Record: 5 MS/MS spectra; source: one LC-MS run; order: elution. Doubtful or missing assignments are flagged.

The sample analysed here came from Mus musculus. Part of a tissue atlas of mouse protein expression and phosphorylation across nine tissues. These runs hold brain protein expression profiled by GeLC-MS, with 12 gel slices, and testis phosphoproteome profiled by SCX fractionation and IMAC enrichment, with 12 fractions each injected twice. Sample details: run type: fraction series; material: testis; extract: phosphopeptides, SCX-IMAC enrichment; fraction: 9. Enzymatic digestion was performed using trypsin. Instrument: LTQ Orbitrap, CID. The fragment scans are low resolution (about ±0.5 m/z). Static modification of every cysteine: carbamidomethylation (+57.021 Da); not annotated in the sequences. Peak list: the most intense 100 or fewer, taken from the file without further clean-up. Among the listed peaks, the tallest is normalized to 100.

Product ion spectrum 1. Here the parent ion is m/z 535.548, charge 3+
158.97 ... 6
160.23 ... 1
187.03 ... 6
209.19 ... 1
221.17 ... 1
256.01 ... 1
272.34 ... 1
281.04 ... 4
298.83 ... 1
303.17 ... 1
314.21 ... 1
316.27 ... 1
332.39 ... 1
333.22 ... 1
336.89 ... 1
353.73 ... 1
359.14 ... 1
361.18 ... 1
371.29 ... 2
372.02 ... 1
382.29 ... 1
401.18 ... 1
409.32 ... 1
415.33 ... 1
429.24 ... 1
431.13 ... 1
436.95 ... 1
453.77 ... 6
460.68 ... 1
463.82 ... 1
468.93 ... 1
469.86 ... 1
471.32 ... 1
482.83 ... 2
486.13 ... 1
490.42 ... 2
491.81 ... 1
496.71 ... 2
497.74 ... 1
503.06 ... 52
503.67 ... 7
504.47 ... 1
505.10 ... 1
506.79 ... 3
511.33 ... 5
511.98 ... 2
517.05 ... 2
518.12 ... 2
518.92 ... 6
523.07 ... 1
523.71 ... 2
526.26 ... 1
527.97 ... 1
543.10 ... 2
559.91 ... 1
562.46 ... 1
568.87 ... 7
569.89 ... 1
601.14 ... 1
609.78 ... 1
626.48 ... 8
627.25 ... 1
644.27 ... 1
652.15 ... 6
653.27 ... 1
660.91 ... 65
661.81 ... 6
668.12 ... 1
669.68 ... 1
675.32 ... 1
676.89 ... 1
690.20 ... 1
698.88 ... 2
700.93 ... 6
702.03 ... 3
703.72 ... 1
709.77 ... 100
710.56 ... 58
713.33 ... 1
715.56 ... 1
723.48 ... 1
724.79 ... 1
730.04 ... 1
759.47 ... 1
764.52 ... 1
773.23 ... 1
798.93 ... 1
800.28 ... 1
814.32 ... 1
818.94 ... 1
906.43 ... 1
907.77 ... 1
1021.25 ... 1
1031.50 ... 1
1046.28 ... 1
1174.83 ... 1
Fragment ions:
281.04: y5^2
453.77: y8^2 +SEE
511.33: y9^2 +D
568.87: y10^2 +D
626.48: y11^2 +D
709.77: y12^2 +S[Phospho]
506.79: y13^3 +V
660.91: y12-H3PO4^2
700.93: y12-H2O^2
371.29: b4-H3PO4
652.15: b12-H3PO4^2
158.97: a2
503.06: p-H3PO4^3
ID: SVS[Phospho]DDDSEETQKGK
P(correct): 0.99
Also possible: none found
Modifications: phosphorylation on S3; Elemental formula: C59H98N17O33P; Species: Mus musculus

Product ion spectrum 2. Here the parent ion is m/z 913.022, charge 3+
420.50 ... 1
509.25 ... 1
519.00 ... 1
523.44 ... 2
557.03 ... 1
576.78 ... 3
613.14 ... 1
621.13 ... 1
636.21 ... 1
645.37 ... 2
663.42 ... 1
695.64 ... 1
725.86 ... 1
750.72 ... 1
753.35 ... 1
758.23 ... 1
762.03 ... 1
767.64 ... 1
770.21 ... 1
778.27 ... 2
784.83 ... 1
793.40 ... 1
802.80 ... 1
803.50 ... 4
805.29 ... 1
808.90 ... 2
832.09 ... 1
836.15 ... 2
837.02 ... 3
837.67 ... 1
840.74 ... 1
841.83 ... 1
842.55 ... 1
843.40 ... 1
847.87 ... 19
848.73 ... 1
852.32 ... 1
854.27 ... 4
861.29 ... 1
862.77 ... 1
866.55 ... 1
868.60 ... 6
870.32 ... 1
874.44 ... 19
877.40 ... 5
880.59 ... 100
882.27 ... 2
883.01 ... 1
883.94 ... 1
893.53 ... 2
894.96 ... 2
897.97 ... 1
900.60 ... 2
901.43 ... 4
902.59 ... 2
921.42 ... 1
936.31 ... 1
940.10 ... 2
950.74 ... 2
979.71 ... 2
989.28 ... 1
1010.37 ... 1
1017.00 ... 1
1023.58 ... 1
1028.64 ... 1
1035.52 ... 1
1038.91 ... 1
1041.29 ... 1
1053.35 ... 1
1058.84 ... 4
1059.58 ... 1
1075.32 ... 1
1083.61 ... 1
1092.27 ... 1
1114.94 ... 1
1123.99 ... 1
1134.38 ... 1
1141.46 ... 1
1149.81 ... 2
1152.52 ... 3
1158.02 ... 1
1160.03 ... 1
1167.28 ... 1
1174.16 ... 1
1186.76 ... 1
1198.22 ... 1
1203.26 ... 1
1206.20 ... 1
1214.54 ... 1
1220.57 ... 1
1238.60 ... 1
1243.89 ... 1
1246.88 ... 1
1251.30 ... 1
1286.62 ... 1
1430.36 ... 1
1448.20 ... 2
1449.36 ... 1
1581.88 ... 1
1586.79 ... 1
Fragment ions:
1152.52: y11
576.78: y11^2
1058.84: y19^2
901.43: b15^2
808.90: b14-H3PO4^2
880.59: p-H3PO4^3
ID: [Gln->pyro-Glu]-QRGS[Phospho]ETDT[Phospho]DSEVHESASDKDSVSK
P(correct): 0.35
Also possible: [Gln->pyro-Glu]-QRGS[Phospho]ETDTDS[Phospho]EVHESASDKDSVSK, 0.25; [Gln->pyro-Glu]-QRGS[Phospho]ET[Phospho]DTDSEVHESASDKDSVSK, 0.15; [Gln->pyro-Glu]-QRGSET[Phospho]DT[Phospho]DSEVHESASDKDSVSK, 0.05
The site of the modification is ambiguous.
Species: Mus musculus

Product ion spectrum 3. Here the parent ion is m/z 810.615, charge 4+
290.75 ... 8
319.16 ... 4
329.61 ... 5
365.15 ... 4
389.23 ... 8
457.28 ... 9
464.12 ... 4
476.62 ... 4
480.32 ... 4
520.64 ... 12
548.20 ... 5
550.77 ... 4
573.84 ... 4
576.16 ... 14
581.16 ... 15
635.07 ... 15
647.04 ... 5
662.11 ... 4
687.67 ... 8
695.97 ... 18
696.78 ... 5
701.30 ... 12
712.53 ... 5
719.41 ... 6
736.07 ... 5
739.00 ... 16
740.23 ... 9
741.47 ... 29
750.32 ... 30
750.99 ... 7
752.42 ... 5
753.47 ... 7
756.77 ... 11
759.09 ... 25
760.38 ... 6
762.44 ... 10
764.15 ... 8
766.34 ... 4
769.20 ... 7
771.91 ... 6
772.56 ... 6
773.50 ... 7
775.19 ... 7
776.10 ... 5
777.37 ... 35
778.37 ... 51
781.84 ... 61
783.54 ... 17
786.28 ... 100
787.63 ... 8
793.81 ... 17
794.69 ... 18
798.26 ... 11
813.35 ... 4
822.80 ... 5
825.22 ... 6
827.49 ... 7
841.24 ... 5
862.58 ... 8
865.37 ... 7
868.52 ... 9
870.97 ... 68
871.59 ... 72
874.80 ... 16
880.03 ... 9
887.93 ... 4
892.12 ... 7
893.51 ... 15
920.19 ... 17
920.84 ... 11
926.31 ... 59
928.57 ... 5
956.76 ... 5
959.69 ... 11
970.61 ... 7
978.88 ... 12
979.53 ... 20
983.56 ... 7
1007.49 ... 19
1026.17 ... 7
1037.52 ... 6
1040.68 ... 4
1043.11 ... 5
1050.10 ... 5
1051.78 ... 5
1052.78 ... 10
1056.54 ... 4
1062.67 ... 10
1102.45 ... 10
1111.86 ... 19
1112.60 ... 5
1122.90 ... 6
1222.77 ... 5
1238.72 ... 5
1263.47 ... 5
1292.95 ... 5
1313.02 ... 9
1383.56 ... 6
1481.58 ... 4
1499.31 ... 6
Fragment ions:
695.97: y12^2
870.97: y16^2
928.57: y17^2 +D
978.88: y18^2 +T
1111.86: y21^2 +PPA
1238.72: y23^2 +SS[Phospho]
926.31: y26^3 +GSR
1007.49: y29^3 +GSV
365.15: b4
464.12: b5 +V
750.32: b15^2
773.50: y15-H3PO4^2
701.30: b15-H3PO4^2
778.37: b17-H3PO4^2
741.47: b15-H2O^2 or y21^3
793.81: y14^2 or y23-H3PO4^3
1313.02: b26-NH3^2 or b26-H2O^2
786.28: p-H3PO4^4
ID: YGGSVGSRSS[Phospho]PPATDPGPVPSS[Phospho]PSQEPPTKR
P(correct): 0.35
Also possible: YGGSVGSRSS[Phospho]PPATDPGPVPS[Phospho]SPSQEPPTKR, 0.10; YGGSVGSRSS[Phospho]PPATDPGPVPSSPSQEPPT[Phospho]KR, 0.10; YGGSVGSRSS[Phospho]PPATDPGPVPSSPS[Phospho]QEPPTKR, 0.10
The site of the modification is ambiguous.

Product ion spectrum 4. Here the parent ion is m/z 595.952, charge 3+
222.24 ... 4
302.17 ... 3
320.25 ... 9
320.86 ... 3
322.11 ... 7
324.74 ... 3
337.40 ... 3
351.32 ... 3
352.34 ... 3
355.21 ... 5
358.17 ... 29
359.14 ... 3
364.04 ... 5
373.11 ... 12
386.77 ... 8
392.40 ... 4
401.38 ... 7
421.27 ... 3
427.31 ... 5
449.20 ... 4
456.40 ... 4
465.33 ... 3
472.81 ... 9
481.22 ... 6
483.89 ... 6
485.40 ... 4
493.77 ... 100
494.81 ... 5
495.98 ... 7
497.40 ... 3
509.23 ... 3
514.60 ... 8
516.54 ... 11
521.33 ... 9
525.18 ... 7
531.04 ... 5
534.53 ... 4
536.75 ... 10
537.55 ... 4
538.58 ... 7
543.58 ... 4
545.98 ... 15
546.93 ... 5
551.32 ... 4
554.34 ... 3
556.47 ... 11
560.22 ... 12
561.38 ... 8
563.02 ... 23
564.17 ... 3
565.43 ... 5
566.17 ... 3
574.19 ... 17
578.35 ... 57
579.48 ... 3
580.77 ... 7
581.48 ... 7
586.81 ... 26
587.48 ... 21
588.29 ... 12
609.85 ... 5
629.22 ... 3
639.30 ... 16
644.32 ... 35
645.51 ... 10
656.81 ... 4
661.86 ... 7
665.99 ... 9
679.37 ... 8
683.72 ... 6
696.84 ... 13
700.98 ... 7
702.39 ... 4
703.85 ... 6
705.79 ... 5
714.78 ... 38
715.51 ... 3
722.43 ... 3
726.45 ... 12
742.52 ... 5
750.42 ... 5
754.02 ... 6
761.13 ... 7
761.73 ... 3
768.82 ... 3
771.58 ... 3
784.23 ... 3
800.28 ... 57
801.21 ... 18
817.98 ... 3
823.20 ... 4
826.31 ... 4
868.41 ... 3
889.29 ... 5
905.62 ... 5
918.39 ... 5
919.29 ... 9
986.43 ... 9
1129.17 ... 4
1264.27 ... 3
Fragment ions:
358.17: y3 +PNK
639.30: y6 +PAI
320.25: y6^2
726.45: y7 +S
986.43: y9 +PY
493.77: y9^2
644.32: b6
800.28: b8 +GV
714.78: b14^2
563.02: y11-H2O^2
373.11: b4-NH3
302.17: b7-H3PO4^2
702.39: b8-H3PO4
665.99: b14-H3PO4^2
771.58: b16-H3PO4^2
574.19: b11^2 or b12-H3PO4^2
359.14: y3 iso1
645.51: b6 iso1
801.21: b8 iso1
ID: KSSSS[Phospho]SGVPYSPAIPNK
P(correct): 0.40
Also possible: KSSS[Phospho]SSGVPYSPAIPNK, 0.30; KSSSSS[Phospho]GVPYSPAIPNK, 0.15; KS[Phospho]SSSSGVPYSPAIPNK, 0.05
The site of the modification is ambiguous.

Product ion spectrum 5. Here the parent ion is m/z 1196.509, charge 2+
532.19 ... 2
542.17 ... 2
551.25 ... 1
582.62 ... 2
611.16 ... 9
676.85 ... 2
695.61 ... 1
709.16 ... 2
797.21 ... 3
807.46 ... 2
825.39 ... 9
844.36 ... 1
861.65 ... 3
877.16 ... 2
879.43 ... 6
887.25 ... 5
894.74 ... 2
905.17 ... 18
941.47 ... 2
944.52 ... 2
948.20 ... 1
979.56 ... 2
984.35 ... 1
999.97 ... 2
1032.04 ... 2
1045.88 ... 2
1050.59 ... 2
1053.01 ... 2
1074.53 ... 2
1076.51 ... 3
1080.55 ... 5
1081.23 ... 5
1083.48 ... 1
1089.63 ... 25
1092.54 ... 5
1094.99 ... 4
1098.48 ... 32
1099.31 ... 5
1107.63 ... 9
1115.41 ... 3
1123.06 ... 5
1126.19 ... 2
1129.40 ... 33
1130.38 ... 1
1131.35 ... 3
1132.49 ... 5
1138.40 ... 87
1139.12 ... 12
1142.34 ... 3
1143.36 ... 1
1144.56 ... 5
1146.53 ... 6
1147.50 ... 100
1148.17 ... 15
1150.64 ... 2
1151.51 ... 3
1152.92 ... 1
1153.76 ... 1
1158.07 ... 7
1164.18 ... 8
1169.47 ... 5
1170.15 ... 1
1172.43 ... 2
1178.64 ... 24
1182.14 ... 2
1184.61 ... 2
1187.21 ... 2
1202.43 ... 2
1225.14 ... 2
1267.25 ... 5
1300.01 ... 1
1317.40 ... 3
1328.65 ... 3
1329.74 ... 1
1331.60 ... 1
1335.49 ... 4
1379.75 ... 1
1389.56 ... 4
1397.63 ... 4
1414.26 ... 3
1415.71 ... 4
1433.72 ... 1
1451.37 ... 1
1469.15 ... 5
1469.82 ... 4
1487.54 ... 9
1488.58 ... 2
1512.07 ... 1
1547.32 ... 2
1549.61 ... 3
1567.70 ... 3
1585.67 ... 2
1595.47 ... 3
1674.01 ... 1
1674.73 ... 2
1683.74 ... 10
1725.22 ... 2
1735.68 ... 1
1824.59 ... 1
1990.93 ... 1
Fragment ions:
1487.54: y15
1683.74: y17 +PV
709.16: b6
905.17: b8 +PV
1172.43: b11 +PGL
1674.73: b17
1115.41: y11-H2O
1389.56: y15-H3PO4
1585.67: y17-H3PO4
611.16: b6-H3PO4
887.25: b8-H2O
1335.49: b14-H3PO4
1045.88: b21-H3PO4^2
1147.50: p-H3PO4^2
ID: [Gln->pyro-Glu]-QGGRCS[Phospho]PVPGLSSSPSGS[Phospho]PLHGK
P(correct): 0.60
Also possible: [Gln->pyro-Glu]-QGGRCS[Phospho]PVPGLSSSPS[Phospho]GSPLHGK, 0.10; [Gln->pyro-Glu]-QGGRCS[Phospho]PVPGLSSS[Phospho]PSGSPLHGK, 0.10; [Gln->pyro-Glu]-QGGRCSPVPGLSSS[Phospho]PSGS[Phospho]PLHGK, 0.05
The site of the modification is ambiguous.
Species: Mus musculus